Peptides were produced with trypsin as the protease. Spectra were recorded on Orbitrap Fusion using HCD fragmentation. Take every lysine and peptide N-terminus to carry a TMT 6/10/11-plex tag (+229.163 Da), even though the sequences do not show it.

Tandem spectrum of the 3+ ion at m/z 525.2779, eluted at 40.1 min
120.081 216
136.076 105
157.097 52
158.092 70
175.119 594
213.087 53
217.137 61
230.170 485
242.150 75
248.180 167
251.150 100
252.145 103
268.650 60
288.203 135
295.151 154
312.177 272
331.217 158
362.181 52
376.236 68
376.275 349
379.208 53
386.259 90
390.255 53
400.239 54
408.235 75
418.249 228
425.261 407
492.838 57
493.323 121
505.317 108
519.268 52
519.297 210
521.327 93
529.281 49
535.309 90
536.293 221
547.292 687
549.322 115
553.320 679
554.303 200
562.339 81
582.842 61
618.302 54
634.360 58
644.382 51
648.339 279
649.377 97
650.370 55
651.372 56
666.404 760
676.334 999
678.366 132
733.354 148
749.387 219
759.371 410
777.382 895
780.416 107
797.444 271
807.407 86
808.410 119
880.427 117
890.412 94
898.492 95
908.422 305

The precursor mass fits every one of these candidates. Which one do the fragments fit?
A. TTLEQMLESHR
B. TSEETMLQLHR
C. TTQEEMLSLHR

Answer: B
Matched b and y ions stand at 3 for A, 13 for B and 4 for C.

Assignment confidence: firm
Peak annotations: 175.12 = y1 +R; 312.18 = y2 +H; 425.26 = y3 +L; 553.32 = y4 +Q; 666.40 = y5 +L; 797.44 = y6 +M; 898.49 = y7 +T; 331.22 = b1 +T; 418.25 = b2 +S; 547.29 = b3 +E; 676.33 = b4 +E; 777.38 = b5 +T; 908.42 = b6 +M; 158.09 = y1-NH3; 295.15 = y2-NH3; 408.24 = y3-NH3; 535.31 = y4-H2O; 536.29 = y4-NH3; 268.65 = y4-NH3++; 649.38 = y5-NH3; 780.42 = y6-NH3; 400.24 = b2-H2O; 529.28 = b3-H2O; 759.37 = b5-H2O; 890.41 = b6-H2O; 390.26 = a2; 519.30 = a3; 648.34 = a4; 749.39 = a5; 880.43 = a6; 242.15 = LQ internal; 251.15 = LH internal; 379.21 = QLH internal; 230.17 = intact tag